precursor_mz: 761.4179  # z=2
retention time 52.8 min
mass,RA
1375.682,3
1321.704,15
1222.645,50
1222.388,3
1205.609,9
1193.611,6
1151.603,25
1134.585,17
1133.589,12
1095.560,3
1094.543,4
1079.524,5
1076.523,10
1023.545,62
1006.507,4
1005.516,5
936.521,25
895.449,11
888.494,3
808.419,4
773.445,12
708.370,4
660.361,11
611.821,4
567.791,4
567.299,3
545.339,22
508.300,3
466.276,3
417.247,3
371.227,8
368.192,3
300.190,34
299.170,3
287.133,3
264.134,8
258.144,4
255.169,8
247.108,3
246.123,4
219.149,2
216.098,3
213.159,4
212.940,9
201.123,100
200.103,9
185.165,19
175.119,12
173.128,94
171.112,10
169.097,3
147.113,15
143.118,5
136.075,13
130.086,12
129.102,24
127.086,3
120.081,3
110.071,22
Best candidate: SLVAQSYIDRIEK
Confidence: very high, 99%
Error: +0.9 ppm | Explained intensity: 81% | Cleavages seen: 10 of 12 | Observed mass: 1520.821 Da | Residues the ladder does not order: S1-L2, I11-E12
Labelled peaks: [(201.123, "b2"), (173.128, "a2"), (1023.545, "y8"), (1222.645, "y10"), (300.190, "b3"), (1151.603, "y9"), (936.521, "y7"), (129.102, "y1-H2O"), (545.339, "y4"), (185.165, "int(LV-CO)"), (1134.585, "y9-NH3"), (147.113, "y1"), (1321.704, "y11"), (136.075, "imm(Y)"), (1133.589, "b10"), (130.086, "y1-NH3"), (773.445, "y6"), (660.361, "y5"), (171.112, "int(VA)"), (200.103, "int(AQ)"), (1205.609, "y10-NH3"), (371.227, "b4"), (143.118, "int(VA-CO)"), (1006.507, "y8-NH3"), (611.821, "y10^2"), (258.144, "y2-H2O"), (567.791, "y9-NH3^2"), (213.159, "int(LV)"), (287.133, "int(AQS)"), (567.299, "b10^2"), (216.098, "int(QS)"), (299.170, "int(VAQ)")]

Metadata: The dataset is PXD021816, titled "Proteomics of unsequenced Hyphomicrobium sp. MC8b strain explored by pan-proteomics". Sample organism: Hyphomicrobium sp. MC8b. Recorded for this sample: strain: MC8b; material: cells; medium: mineral minimal medium; time: exponential phase; genome: PRJEB40967. The enzyme used for digestion was trypsin. Spectrometer: Q Exactive HF.